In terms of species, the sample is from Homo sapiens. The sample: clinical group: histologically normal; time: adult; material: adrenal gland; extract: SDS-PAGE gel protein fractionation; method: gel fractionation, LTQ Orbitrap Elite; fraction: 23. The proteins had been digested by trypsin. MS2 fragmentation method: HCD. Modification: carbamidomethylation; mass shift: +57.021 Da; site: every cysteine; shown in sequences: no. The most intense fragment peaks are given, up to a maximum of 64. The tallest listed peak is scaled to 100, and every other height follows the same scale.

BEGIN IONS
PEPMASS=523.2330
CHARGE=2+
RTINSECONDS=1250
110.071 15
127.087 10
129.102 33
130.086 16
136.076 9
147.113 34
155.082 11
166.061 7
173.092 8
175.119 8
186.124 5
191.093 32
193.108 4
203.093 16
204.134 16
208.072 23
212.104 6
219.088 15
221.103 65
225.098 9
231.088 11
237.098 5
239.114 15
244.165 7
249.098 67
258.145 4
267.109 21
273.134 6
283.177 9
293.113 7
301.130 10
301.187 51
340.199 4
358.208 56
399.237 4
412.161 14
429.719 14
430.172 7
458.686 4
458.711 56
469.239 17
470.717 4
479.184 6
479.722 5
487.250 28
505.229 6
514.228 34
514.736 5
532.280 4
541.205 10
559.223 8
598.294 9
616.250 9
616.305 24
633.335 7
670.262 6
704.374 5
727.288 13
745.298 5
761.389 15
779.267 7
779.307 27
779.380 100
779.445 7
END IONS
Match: [+42.0106]-SHYEEGPGK (prob. 99%)
PTMs: acetylation on the N-terminus | Formula: C45H64N12O17 | Monoisotopic mass: 1044.4512 Da | Intensity explained: 53% | Bonds covered: 8 of 8 | From protein: Cytochrome c oxidase subunit 7C, mitochondrial (COX7C, P15954) | Residues: 17-25 | Protein's organism: Homo sapiens | Order taken from the database: none
Fragment annotation: imm. H = 110.071; int GP-28 = 127.087; y1-18 = 129.102; y1-17 = 130.086; imm. Y = 136.076; y1 = 147.113; int GP = 155.082; y2-18 = 186.124; y2 = 204.134; int GPG = 212.104; a2 = 239.114; b2-18 = 249.098; b2 = 267.109; int HY-28 = 273.134; y3-18 = 283.177; int YE = 293.113; int HY = 301.130; y3 = 301.187; y4-18 = 340.199; y4 = 358.208; b3-18 = 412.161; b3 = 430.172; y8^2+ = 458.711; y5-18 = 469.239; y5 = 487.250; precursor-18^2+ = 514.228; b4-18 = 541.205